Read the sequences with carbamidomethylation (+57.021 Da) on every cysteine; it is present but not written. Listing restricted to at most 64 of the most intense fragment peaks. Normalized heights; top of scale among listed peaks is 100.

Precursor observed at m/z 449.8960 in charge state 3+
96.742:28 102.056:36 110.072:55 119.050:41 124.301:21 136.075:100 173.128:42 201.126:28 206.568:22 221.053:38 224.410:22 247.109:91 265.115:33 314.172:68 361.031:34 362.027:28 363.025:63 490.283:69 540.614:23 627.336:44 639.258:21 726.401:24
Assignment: EYETVVHAMLR
How sure: highly likely
Mods: none
Formula: C59H94N16O18S
Theoretical neutral mass: 1346.6653 Da
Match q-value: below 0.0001
Source protein: 4-alpha-glucanotransferase (malQ, P0A3Q0)
Protein's organism: Streptococcus pneumoniae
Observed mass: 1346.666 Da
Identified fragments:
| m/z | ion |
|---|---|
| 136.075 | Y immonium |
| 490.283 | y4 |
| 314.172 | y5(2+) |
| 110.072 | H immonium |
| 627.336 | y5 |
| 102.056 | a1 |
| 265.115 | a2 |
| 726.401 | y6 |

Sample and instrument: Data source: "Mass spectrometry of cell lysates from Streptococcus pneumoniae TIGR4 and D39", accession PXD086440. The study covers Streptococcus pneumoniae TIGR4 and Streptococcus pneumoniae D39. The sample: strain: TIGR4; genotype: wild type; material: cell lysate; extract: size-exclusion fractions 4-5, >10 kDa, SDS-PAGE band. Proteins were digested with trypsin. The mass spectrometer was Q Exactive HF.